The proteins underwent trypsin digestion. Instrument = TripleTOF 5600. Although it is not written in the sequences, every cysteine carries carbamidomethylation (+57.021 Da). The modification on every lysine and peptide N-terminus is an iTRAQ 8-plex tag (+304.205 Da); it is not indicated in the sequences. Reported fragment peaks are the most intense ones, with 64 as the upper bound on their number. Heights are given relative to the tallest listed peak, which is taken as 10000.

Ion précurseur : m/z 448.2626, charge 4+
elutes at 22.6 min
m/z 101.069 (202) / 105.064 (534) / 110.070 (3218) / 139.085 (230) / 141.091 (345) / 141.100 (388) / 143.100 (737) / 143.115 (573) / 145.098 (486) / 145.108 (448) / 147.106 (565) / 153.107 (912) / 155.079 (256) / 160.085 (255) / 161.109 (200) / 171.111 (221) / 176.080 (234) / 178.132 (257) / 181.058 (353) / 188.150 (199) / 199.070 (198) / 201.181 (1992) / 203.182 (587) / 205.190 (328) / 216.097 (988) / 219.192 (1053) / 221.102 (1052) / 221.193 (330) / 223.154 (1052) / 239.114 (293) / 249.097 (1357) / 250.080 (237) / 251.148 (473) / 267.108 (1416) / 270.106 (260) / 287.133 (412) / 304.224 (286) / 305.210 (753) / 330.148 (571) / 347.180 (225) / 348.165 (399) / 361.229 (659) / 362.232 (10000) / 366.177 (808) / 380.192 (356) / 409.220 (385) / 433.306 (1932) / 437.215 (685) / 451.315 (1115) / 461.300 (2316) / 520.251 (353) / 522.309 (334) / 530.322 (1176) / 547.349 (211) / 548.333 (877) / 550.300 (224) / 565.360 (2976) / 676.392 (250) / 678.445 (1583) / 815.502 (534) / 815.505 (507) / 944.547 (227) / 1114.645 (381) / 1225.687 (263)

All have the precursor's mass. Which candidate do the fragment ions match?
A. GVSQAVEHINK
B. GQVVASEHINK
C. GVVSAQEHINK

Answer: A (GVSQAVEHINK). Totals of matched b and y ions: 12 for A, 7 for B and 8 for C.

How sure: almost certain
Peak identities: 362.232 (b1), 110.070 (immonium H), 565.360 (y2), 461.300 (b2), 433.306 (a2), 678.445 (y3), 267.108 (EH internal), 249.097 (EH-H2O internal), 530.322 (b3-H2O), 451.315 (y1), 223.154 (HI-CO internal), 216.097 (SQ internal), 548.333 (b3), 366.177 (VEH internal), 305.210 (cleaved tag), 437.215 (AVEH internal), 815.505 (y4), 251.148 (HI internal), 287.133 (SQA internal), 348.165 (VEH-H2O internal), 1114.645 (y7), 380.192 (EHI internal), 522.309 (y6++), 239.114 (EH-CO internal), 1225.687 (b9), 676.392 (b4), 944.547 (y5), 171.111 (AV internal), 547.349 (y2-H2O), 101.069 (immonium Q)